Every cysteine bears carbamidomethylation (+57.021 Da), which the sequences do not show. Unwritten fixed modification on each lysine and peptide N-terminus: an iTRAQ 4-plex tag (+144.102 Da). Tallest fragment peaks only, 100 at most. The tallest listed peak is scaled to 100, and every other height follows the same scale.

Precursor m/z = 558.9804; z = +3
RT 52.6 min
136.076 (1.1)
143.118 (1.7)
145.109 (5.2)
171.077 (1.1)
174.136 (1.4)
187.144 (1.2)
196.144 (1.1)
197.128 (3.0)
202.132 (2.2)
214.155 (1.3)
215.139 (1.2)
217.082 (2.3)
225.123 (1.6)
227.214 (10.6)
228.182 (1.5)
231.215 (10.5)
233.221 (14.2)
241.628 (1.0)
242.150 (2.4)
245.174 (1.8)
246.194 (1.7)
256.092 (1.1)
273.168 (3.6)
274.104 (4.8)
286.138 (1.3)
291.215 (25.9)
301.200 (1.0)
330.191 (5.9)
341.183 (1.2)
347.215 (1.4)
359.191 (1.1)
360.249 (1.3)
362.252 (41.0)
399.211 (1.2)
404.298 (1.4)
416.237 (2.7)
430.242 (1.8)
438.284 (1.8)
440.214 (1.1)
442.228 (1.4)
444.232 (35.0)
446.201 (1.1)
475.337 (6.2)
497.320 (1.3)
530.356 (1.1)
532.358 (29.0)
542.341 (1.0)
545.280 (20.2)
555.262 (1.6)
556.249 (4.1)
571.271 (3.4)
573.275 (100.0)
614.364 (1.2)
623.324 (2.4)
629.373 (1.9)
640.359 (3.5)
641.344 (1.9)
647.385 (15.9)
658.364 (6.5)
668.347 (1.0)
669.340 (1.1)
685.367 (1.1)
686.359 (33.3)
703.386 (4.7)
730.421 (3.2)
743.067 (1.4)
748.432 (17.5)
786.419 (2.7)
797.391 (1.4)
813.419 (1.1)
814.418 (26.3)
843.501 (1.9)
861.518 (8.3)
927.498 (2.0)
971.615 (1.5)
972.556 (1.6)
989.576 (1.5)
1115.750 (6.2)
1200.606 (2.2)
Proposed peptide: GAGNEIQLTDGIAK, probability 0.99
Precursor mass error: +0.1 ppm
Bonds covered: 13 of 13
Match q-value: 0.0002
Peak identities: 291.215 is y(1); 362.252 is y(2); 475.337 is y(3); 532.358 is y(4); 647.385 is y(5); 748.432 is y(6); 861.518 is y(7); 989.576 is y(8); 202.132 is b(1); 273.168 is b(2); 330.191 is b(3); 444.232 is b(4); 573.275 is b(5); 686.359 is b(6); 814.418 is b(7); 927.498 is b(8); 1200.606 is b(11); 629.373 is y(5)-H2O; 730.421 is y(6)-H2O; 843.501 is y(7)-H2O; 972.556 is y(8)-NH3; 555.262 is b(5)-H2O; 556.249 is b(5)-NH3; 668.347 is b(6)-H2O; 797.391 is b(7)-NH3; 174.136 is a(1); 245.174 is a(2); 416.237 is a(4); 545.280 is a(5); 658.364 is a(6); 786.419 is a(7); 187.144 is int. LT-CO; 197.128 is int. LT-H2O; 214.155 is int. IQ-CO; 215.139 is int. LT; 217.082 is int. TD; 242.150 is int. IQ; 256.092 is int. TDG-H2O; 274.104 is int. TDG; 286.138 is int. DGI; 145.109 is tag ion

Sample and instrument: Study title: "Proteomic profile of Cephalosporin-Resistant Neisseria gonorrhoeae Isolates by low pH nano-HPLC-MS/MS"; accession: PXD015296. The origin of the sample is Neisseria gonorrhoeae. Recorded for this sample: material: cells; medium: GC agar; time: 20 h growth; extract: whole-cell lysate, tryptic peptides; itraq channels: reference strain ATCC 49226 (114) and three cephalosporin-resistant clinical isolates (115, 116, 117). The proteins underwent trypsin digestion. The instrument was Q Exactive.